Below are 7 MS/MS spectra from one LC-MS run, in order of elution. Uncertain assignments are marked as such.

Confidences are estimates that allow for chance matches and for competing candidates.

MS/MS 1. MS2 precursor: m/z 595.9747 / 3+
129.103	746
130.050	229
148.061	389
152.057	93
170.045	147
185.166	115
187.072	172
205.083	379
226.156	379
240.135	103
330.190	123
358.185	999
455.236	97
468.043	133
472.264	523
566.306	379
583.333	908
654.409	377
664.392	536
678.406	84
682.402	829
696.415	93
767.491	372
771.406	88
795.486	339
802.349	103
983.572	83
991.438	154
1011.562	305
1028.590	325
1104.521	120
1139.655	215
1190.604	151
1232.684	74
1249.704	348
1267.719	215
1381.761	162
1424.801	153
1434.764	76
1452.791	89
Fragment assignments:
- y1 +E, 148.061
- y2 +G, 205.083
- y9, 991.438
- y10 +L, 1104.521
- b3 +RSN, 358.185
- b4 +P, 455.236
- b5 +K, 583.333
- b6 +V, 682.402
- b7 +L, 795.486
- b9 +SE, 1011.562
- b10 +K, 1139.655
- b11 +Q, 1267.719
- b12 +N, 1381.761
- b13 +A, 1452.791
- y1-H2O, 130.050
- y2-H2O, 187.072
- b5-NH3, 566.306
- b6-H2O, 664.392
- b11-H2O, 1249.704
- a3, 330.190
- a6, 654.409
- a7, 767.491
- a9, 983.572
- a13, 1424.801
- int(PK), 226.156
Best hit: RSNPKVLSEKQNAEGE - 99%
Modifications: none; Calculated monoisotopic mass: 1784.9017 Da; Stretches of unproven order: R1-N3, S8-E9

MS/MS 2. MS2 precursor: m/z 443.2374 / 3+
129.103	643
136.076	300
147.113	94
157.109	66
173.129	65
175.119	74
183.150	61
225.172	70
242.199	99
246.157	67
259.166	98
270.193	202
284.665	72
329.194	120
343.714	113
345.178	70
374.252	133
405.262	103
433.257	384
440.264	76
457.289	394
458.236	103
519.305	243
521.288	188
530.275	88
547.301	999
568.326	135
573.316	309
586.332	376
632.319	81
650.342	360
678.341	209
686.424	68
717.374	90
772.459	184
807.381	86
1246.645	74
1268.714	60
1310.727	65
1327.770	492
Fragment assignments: no assignments
Best hit: no peptide assigned
Part of the spectrum fits: RIYNMEM(ox)ARK [z=3] - y1 147.113, b2 270.193, y3 374.252, b3 433.257, y4 521.288, b4 547.301, b5 678.341, b6 807.381

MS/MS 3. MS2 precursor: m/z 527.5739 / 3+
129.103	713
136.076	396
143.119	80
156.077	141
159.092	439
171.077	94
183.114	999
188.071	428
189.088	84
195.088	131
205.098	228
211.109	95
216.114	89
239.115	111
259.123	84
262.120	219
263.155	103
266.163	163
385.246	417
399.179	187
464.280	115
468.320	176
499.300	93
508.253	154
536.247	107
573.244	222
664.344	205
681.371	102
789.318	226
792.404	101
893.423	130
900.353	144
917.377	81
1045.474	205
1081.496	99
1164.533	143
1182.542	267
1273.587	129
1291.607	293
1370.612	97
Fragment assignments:
- y1 +W, 205.098
- y2 +G, 262.120
- y3 +H, 399.179
- y5 +SS, 573.244
- y7 +SE, 789.318
- y8 +Q, 917.377
- y9 +K, 1045.474
- y12 +STH, 1370.612
- b2 +(pyro)-QV, 211.109
- b5 +STH, 536.247
- b6 +K, 664.344
- b7 +Q, 792.404
- b11, 1182.542
- y8-NH3, 900.353
- b11-H2O, 1164.533
- a2, 183.114
- a5, 508.253
- int(ST-H2O), 171.077
- int(ST), 189.088
- int(HG), 195.088
- int(TH), 239.115
- int(HK), 266.163
- imm W, 159.092
Best hit: (pyro)-QVSTHKQSESSHGW - 99%
Modifications: cyclisation to pyroglutamate on the N-terminus; Calculated monoisotopic mass: 1579.7015 Da; Stretches of unproven order: Q1-V2, S3-H5, S8-E9

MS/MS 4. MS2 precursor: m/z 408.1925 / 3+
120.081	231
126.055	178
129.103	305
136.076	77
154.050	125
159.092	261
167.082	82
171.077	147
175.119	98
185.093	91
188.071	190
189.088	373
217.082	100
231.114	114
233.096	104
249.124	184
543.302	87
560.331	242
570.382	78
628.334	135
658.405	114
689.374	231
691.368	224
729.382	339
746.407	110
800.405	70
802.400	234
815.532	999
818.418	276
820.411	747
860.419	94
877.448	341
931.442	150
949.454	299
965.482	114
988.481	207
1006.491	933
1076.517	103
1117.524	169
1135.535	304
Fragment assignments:
- y5, 746.407
- y6 +M, 877.448
- y7 +E, 1006.491
- y8 +E, 1135.535
- b2 +SE, 217.082
- y4-NH3, 628.334
- y5-NH3, 729.382
- y6-NH3, 860.419
- y7-H2O, 988.481
- y8-H2O, 1117.524
- a2, 189.088
- imm W, 159.092
Best hit: SEEMTQRRW - 98%
Modifications: none; Calculated monoisotopic mass: 1221.5561 Da; Stretches of unproven order: T5-W9

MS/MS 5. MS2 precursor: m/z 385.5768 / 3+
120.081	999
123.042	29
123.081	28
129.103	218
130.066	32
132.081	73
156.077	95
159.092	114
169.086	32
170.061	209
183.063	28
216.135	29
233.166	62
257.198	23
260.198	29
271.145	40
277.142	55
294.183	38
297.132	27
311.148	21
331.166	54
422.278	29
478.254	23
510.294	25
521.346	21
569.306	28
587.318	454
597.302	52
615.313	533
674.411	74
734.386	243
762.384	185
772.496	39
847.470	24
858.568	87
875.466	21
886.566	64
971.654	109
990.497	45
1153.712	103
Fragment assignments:
- y1 +H, 156.077
- b5, 674.411
- b7 +VL, 886.566
- a7, 858.568
- imm F, 120.081
Best hit: RTFLRVLIH - 20%; RTFLRVLLH - 10%

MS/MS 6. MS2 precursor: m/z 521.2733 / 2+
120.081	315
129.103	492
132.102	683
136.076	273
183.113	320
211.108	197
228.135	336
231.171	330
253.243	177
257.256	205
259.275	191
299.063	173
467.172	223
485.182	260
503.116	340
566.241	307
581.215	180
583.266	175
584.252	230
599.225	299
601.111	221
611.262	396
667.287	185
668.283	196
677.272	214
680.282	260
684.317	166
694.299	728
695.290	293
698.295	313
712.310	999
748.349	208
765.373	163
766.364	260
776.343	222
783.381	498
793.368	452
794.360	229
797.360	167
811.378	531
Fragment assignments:
- y1 +L, 132.102
- y2 +V, 231.171
- b2 +LN, 228.135
- b5 +MDH, 611.262
- b6 +T, 712.310
- b7 +V, 811.378
- b2-NH3, 211.108
- b6-H2O, 694.299
- b6-NH3, 695.290
- b7-H2O, 793.368
- a5, 583.266
- a6, 684.317
- a7, 783.381
- int(MDHT), 485.182
Best hit: LNMDHTVVL - 90%
Modifications: none; Calculated monoisotopic mass: 1040.5325 Da; Stretches of unproven order: L1-N2, M3-H5

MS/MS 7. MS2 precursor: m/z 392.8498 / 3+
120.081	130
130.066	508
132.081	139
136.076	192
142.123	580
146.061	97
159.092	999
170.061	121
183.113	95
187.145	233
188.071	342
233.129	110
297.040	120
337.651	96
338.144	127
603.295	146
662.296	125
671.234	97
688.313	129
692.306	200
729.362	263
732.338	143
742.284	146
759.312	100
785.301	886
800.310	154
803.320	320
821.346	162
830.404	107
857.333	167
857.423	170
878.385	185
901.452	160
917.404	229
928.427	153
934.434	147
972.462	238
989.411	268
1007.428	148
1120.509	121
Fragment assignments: no assignments
Best hit: no peptide assigned

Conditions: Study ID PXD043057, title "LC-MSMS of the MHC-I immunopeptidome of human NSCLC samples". Organism of origin: Homo sapiens. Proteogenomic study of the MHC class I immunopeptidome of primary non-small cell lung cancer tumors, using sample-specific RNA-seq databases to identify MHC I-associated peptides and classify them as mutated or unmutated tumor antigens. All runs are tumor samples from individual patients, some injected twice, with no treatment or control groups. The sample: material: lung tumor tissue; clinical group: non-small cell lung carcinoma; extract: MHC class I immunoprecipitation (W6/32), eluted peptides. Digestion: none; peptides measured without protease treatment. Instrument used: orbitrap.